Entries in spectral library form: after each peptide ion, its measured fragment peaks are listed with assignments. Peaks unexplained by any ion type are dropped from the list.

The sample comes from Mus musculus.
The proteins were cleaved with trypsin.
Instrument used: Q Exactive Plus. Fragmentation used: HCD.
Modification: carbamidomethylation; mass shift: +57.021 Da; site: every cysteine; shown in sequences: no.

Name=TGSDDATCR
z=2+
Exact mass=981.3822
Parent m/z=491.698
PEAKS
[74.061,39] [a1]
[131.081,31] [a2]
[145.061,25] [internal GS]
[159.076,87] [b2]
[175.120,31] [y1]
[507.238,95] [y4]
[622.259,100] [y5]
[737.288,30] [y6]
[824.320,34] [y7]
[881.332,23] [y8]
Certainty: confident

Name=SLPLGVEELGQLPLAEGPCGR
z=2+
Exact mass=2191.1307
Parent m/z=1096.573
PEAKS
[183.149,9] [internal LP-CO]
[201.087,5] [internal AE]
[201.123,7] [b2]
[211.143,5] [internal LP]
[298.175,7] [b3]
[367.233,11] [internal PLGV]
[450.270,11] [b5-H2O]
[489.221,6] [y4]
[496.276,23] [internal PLGVE]
[546.247,44] [y5]
[549.343,6] [b6-H2O]
[625.317,10] [internal PLGVEE]
[675.287,6] [y6]
[746.323,21] [y7]
[825.434,7] [b8]
[938.521,6] [b9]
[956.459,100] [y9]
[996.527,7] [y19^2]
[1069.557,33] [y10]
[1197.610,8] [y11]
[1254.622,62] [y12]
[1367.722,27] [y13]
[1496.745,26] [y14]
[1625.798,33] [y15]
[1781.886,19] [y17]
Certainty: confident